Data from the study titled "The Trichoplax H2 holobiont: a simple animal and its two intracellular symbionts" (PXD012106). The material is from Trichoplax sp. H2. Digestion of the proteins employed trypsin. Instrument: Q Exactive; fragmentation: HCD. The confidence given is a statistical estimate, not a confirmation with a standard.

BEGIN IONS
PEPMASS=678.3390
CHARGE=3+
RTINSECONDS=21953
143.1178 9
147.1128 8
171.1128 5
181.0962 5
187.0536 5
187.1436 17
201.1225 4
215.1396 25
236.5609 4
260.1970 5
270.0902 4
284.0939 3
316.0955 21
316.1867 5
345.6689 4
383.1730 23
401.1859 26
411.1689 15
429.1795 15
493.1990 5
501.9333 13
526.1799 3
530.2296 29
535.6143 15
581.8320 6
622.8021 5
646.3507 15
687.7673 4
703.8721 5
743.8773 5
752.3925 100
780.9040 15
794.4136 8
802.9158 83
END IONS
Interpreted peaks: y(1) at 147.1128, y(2) at 260.1970, y(9)^2 at 581.8320, y(10)^2 at 646.3507, y(11)^2 at 703.8721, y(12)^2 at 752.3925, y(13)^2 at 802.9158, b(3) at 316.0955, b(4) at 429.1795, b(5) at 530.2296, y(12)-NH3^2 at 743.8773, b(4)-H2O at 411.1689, a(2) at 187.0536, a(4) at 401.1859, internal-TI-CO at 187.1436, internal-TI at 215.1396, internal-TIT at 316.1867
Candidate peptides:
  C[Pyro-carbamidomethyl]ATITPDEKRVEEFNLK (0.70)